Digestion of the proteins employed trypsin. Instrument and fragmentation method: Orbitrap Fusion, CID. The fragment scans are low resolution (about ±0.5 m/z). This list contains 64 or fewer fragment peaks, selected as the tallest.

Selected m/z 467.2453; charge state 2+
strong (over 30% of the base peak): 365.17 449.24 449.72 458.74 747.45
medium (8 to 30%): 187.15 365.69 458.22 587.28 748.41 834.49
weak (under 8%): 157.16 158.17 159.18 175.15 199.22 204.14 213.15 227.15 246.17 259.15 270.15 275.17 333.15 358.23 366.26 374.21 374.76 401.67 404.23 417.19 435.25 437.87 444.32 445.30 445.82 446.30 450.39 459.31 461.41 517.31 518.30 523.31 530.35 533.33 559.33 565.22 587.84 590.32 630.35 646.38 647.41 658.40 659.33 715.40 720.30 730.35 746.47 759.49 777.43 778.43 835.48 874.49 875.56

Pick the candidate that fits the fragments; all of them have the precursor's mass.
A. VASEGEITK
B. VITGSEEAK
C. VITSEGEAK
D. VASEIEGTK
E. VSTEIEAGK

Option E. The counts of b and y ions that match are 2 for A, 4 for B, 7 for C, 1 for D and 14 for E.

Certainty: secure, 99%
Annotated peaks: [(204.14, "y2+"), (275.17, "y3+"), (404.23, "y4+"), (517.31, "y5+"), (259.15, "y5++"), (646.38, "y6+"), (747.45, "y7+"), (374.21, "y7++"), (834.49, "y8+"), (187.15, "b2+"), (417.19, "b4+"), (530.35, "b5+"), (659.33, "b6+"), (270.15, "b3-H2O+"), (159.18, "a2+"), (458.22, "parent-H2O++"), (518.30, "y5+ iso1"), (647.41, "y6+ iso1"), (748.41, "y7+ iso1"), (835.48, "y8+ iso1")]